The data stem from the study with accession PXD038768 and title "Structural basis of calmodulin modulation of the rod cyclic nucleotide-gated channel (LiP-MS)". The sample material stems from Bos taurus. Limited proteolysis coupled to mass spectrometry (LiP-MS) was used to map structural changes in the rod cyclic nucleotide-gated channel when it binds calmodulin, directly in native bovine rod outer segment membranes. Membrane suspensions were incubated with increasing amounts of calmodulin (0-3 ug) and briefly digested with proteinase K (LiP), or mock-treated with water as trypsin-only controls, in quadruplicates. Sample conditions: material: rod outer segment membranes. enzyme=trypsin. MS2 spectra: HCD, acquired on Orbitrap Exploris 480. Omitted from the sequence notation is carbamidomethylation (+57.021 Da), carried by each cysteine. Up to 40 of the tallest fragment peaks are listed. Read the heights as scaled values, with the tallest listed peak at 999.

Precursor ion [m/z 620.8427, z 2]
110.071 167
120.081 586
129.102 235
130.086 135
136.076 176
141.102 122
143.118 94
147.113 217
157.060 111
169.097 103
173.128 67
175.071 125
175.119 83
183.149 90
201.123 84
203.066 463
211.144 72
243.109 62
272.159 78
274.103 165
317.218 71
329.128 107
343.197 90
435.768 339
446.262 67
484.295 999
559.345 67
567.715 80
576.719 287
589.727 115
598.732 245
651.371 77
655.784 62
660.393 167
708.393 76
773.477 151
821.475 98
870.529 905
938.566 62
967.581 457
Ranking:
* SDAPPLTLEGIK (0.99)
PTMs: none | Monoisotopic mass: 1239.6711 Da | Mass error: -0.2 ppm | Bonds covered: 9 of 11 | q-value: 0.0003 | From protein: Acyl carrier protein, mitochondrial (NDUFAB1, P52505) | Position in protein: 69-80 | Measured neutral mass: 1239.671 Da | Cleavage: one end was not made by the enzyme | Order not shown by the fragments: S1-D2, G10-I11
Peak annotations: 129.102 (y1-H2O); 130.086 (y1-NH3); 141.102 (internal AP-CO); 147.113 (y1); 169.097 (internal AP); 175.071 (a2); 183.149 (internal PL-CO); 203.066 (b2); 211.144 (internal PL); 274.103 (b3); 317.218 (y3); 435.768 (y8^2+); 446.262 (y4); 484.295 (y9^2+); 559.345 (y5); 651.371 (internal PPLTLE); 660.393 (y6); 773.477 (y7); 870.529 (y8); 967.581 (y9)